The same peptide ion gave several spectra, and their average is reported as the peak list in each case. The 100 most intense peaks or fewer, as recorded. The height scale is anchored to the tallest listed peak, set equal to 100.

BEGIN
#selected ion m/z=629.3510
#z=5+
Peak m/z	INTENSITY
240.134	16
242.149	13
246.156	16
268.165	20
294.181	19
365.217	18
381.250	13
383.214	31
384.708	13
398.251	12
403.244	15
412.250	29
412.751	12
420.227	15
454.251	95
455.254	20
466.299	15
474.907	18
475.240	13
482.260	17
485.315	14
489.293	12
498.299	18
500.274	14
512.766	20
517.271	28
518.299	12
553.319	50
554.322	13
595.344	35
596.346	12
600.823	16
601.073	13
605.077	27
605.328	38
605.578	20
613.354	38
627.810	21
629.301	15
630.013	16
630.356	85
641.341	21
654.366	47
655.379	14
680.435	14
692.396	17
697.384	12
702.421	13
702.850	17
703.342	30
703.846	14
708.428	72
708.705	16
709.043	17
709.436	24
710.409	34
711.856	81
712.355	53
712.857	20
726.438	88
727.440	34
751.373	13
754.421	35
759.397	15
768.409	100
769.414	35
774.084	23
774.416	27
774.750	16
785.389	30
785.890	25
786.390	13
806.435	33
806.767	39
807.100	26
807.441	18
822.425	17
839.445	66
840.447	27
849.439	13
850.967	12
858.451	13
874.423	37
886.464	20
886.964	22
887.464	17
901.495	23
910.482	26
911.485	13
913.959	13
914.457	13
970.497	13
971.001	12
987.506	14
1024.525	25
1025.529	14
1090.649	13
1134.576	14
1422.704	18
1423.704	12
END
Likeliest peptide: EIKELLPPVALLEKFPATENAANTVAHAR - very high, 99%
Elemental formula: C142H232N38O42
Theoretical neutral mass: 3141.7186 Da
Bond coverage: 20 of 28
Source protein: Phospho-2-dehydro-3-deoxyheptonate aldolase, Phe-sensitive (aroG, P0AB91)
Position in protein: 12-40
Species: Escherichia coli
Peak annotations: 246.156 = y2, 268.165 = int. PVA, 294.181 = int. PPV, 365.217 = int. PPVA, 381.250 = int. PVAL, 383.214 = y3, 384.708 = y7 2+, 403.244 = b7-H2O 2+, 412.250 = b7 2+, 412.751 = b7 2+ isotope, 420.227 = y8 2+, 454.251 = y4, 455.254 = y4 isotope, 474.907 = y14 3+, 475.240 = y14 3+ isotope, 482.260 = b4-H2O, 500.274 = b4, 512.766 = y10 2+, 518.299 = int. LEKF, 553.319 = y5, 554.322 = y5 isotope, 595.344 = b5-H2O, 596.346 = b5-H2O isotope, 613.354 = b5, 654.366 = y6, 655.379 = y6 isotope, 702.850 = y14-H2O 2+, 703.342 = y14-NH3 2+, 703.846 = y14-NH3 2+ isotope, 708.428 = b6-H2O, 708.705 = y20 3+, 709.043 = y20 3+ isotope, 709.436 = b6-H2O isotope, 711.856 = y14 2+, 712.355 = y14 2+ isotope, 712.857 = y14 2+ 2nd isotope, 726.438 = b6, 727.440 = b6 isotope, 768.409 = y7, 769.414 = y7 isotope, 774.084 = y22 3+, 774.416 = y22 3+ isotope, 774.750 = y22 3+ 2nd isotope, 785.389 = y15 2+, 785.890 = y15 2+ isotope, 786.390 = y15 2+ 2nd isotope, 806.435 = y23 3+, 806.767 = y23 3+ isotope, 807.100 = y23 3+ 2nd isotope, 807.441 = y23 3+ 3rd isotope, 822.425 = y8-NH3, 839.445 = y8, 840.447 = y8 isotope, 849.439 = y16 2+, 910.482 = y9, 911.485 = y9 isotope, 913.959 = y17 2+, 914.457 = y17 2+ isotope, 970.497 = y18 2+, 971.001 = y18 2+ isotope, 1024.525 = y10, 1025.529 = y10 isotope, 1090.649 = b10, 1422.704 = y14, 1423.704 = y14 isotope

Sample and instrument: Material from Escherichia coli was analysed. Fragmented by HCD.